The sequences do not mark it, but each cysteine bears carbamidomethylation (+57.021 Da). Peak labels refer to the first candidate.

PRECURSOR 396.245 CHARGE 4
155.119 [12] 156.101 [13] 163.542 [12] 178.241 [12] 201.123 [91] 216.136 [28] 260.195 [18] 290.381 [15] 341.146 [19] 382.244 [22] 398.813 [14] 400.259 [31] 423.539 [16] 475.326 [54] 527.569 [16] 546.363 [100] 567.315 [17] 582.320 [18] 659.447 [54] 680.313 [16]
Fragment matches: 260.195: y2, 475.326: y4, 546.363: y5, 659.447: y6, 680.313: b6-NH3, 201.123: a2, 216.136: SK internal, 341.146: PEN internal, 400.259: LASK internal, 567.315: PENLL internal
Proposed peptide: DLKPENLLLASKLK
Match confidence: fairly high, 90%
Explained intensity: 74%
Cleavages seen: 4 of 13
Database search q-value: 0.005
Protein: Calcium/calmodulin-dependent protein kinase type II subunit alpha (Camk2a, P11798)
Protein positions: 135-148
Stretches of unproven order: D1-L8, S11-K12, L13-K14

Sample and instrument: The origin of the sample is Mus musculus. Digest: trypsin. Acquisition details: instrument Orbitrap Fusion Lumos, fragmentation HCD.